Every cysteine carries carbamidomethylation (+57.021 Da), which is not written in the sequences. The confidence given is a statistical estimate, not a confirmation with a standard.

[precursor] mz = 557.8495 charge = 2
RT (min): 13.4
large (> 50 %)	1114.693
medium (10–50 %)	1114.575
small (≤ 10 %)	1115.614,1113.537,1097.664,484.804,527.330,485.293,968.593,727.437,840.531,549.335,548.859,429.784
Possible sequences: {"KRIESLLQK": "very likely, 90%"}
Theoretical neutral mass: 1113.6870 Da | Precursor mass error: -2.3 ppm | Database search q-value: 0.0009 | Source protein: Bactericidal permeability-increasing protein (BPI, P17453) | Residues: 186-194
Fragment assignments:
mz,ion
484.80,b8++
485.29,y8-NH3++
527.33,b4
549.34,precursor-NH3++
727.44,b6
840.53,b7
968.59,b8
1114.69,precursor

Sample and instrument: Organism(s): Bos taurus. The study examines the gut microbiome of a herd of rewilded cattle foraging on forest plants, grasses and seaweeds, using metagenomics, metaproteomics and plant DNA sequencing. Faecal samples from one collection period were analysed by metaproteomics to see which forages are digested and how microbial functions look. The protein sample was treated with trypsin for digestion. The experiment used timsTOF Pro as its mass spectrometer.